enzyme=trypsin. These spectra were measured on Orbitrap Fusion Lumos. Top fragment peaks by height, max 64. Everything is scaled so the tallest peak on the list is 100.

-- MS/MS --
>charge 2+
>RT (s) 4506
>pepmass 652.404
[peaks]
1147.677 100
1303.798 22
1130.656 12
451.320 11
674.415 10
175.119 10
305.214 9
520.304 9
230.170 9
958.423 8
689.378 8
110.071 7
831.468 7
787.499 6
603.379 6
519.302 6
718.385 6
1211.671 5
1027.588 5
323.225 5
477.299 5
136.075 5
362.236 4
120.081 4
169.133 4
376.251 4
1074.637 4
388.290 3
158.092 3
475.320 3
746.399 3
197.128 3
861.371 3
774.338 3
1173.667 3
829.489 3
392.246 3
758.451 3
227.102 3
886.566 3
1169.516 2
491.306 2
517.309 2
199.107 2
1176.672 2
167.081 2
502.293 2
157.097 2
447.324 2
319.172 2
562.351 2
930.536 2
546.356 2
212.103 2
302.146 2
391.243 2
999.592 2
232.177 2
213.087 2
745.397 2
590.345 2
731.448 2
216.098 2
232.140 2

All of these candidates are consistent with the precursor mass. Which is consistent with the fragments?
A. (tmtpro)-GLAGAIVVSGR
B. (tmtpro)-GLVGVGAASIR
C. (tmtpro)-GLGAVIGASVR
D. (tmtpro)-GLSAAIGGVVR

A
How many b and y ions match? 13 for A, 6 for B, 5 for C and 5 for D.

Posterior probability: 0.99
Marked peaks: 158.092 is y1-NH3; 175.119 is y1; 232.140 is y2; 302.146 is y3-NH3; 305.214 is tag ion; 319.172 is y3; 362.236 is b1; 447.324 is a2; 475.320 is b2; 517.309 is y5; 546.356 is b3; 603.379 is b4; 674.415 is b5; 758.451 is y8; 787.499 is b6; 829.489 is y9; 886.566 is b7; 1303.798 is p
Probable second peptide in the scan: (tmtpro)-SQPEPSPVLSQLSQR [z=3] - 520.304 is b2; 718.385 is y6; 746.399 is b4; 831.468 is y7; 930.536 is y8; 1027.588 is y9; 1211.671 is y11